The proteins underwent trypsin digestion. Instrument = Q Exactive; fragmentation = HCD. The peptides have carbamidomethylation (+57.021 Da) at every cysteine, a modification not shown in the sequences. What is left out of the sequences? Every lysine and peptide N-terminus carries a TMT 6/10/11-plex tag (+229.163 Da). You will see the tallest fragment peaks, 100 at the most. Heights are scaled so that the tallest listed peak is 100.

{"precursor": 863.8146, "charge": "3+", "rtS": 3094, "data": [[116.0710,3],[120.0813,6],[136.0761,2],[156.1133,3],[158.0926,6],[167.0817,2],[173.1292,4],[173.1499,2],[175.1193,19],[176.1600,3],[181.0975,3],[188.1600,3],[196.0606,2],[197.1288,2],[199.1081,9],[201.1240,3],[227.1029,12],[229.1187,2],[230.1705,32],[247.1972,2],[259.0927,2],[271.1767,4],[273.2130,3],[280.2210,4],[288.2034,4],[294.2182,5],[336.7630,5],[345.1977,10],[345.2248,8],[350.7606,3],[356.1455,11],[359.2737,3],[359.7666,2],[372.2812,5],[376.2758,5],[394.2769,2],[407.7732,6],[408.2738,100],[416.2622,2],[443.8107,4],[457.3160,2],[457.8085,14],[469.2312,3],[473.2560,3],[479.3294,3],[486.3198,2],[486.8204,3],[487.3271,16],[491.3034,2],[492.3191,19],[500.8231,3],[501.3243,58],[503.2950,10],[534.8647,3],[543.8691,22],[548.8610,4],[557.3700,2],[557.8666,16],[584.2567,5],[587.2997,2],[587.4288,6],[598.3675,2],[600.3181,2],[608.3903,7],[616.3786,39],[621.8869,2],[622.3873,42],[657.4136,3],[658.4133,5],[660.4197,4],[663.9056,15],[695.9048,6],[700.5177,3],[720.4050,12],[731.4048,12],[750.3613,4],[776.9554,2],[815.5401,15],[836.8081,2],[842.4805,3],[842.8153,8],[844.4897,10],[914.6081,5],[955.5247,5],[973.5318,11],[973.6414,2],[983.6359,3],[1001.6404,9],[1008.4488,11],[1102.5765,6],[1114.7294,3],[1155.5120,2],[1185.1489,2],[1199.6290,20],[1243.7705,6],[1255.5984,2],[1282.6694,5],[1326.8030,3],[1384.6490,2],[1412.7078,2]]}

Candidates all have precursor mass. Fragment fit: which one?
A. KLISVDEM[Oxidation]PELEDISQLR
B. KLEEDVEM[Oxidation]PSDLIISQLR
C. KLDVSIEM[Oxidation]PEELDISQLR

C. How many b and y ions does each candidate match? 19 for A, 9 for B and 26 for C.

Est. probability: 99%
What each peak is: 175.1193 is y1; 288.2034 is y2; 416.2622 is y3; 503.2950 is y4; 616.3786 is y5; 731.4048 is y6; 844.4897 is y7; 973.5318 is y8; 1102.5765 is y9; 1199.6290 is y10; 600.3181 is y10++; 587.4288 is b1; 294.2182 is b1++; 700.5177 is b2; 350.7606 is b2++; 815.5401 is b3; 408.2738 is b3++; 914.6081 is b4; 457.8085 is b4++; 1001.6404 is b5; 501.3243 is b5++; 1114.7294 is b6; 557.8666 is b6++; 1243.7705 is b7; 622.3873 is b7++; 695.9048 is b8++; 158.0926 is y1-NH3; 271.1767 is y2-NH3; 598.3675 is y5-H2O; 955.5247 is y8-H2O; 1282.6694 is y11-CH4SO; 983.6359 is b5-H2O; 492.3191 is b5-H2O++; 548.8610 is b6-H2O++; 1326.8030 is b8-CH4SO; 973.6414 is a5; 842.4805 is prec-CH4SO+++; 173.1292 is SI-CO internal; 199.1081 is PE-CO internal; 201.1240 is SI internal; 227.1029 is PE internal; 229.1187 is LD internal; 259.0927 is EE internal; 356.1455 is PEE internal; 469.2312 is PEEL internal; 584.2567 is PEELD internal; 230.1705 is cleaved tag; 842.8153 is prec-CH4SO+++ 13C